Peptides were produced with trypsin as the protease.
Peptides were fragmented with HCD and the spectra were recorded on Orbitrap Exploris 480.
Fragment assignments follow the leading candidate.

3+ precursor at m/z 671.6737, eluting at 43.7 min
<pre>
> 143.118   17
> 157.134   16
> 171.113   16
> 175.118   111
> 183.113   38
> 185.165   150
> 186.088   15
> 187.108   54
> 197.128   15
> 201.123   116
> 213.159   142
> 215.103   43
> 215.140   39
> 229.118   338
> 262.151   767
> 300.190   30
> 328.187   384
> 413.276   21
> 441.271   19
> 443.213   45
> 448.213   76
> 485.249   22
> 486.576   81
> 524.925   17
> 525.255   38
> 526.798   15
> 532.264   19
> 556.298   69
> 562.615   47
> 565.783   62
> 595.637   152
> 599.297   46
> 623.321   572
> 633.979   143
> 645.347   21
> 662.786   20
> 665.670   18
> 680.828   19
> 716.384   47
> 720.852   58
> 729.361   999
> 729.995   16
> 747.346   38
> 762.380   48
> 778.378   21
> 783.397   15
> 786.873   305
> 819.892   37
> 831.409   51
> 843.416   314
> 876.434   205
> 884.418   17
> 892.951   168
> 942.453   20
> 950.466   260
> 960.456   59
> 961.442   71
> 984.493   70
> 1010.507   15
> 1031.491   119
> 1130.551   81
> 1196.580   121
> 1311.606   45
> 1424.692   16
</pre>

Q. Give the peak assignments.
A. {"y1 +R": 175.118, "y2 +S": 262.151, "y4 +AD": 448.213, "y9": 961.442, "y11²⁺ +KR": 623.321, "y12²⁺ +D": 680.828, "y13²⁺ +P": 729.361, "y14²⁺ +D": 786.873, "y15²⁺ +L": 843.416, "y15³⁺": 562.615, "y16²⁺ +V": 892.951, "y16³⁺": 595.637, "y17²⁺ +D": 950.466, "y17³⁺": 633.979, "b2 +ID": 229.118, "b3 +V": 328.187, "b4 +L": 441.271, "b5 +D": 556.298, "b14²⁺": 783.397, "b16²⁺ +AD": 876.434, "y13-NH3²⁺": 720.852, "a2": 201.123, "a3": 300.190, "a4": 413.276, "precursor-H2O³⁺": 665.670, "internal DV-CO": 187.108, "internal PV": 197.128, "internal DV": 215.103, "internal DVLD": 443.213}

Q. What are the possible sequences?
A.
- IDVLDPDKRPVMADADSR 0.99
Further peaks fit a co-eluting peptide: VLVAEDALYGHR [z=2] - b2 213.159, y4 532.264, y5 645.347, y6 716.384, y7 831.409, y8 960.456, y9 1031.491, y10 1130.551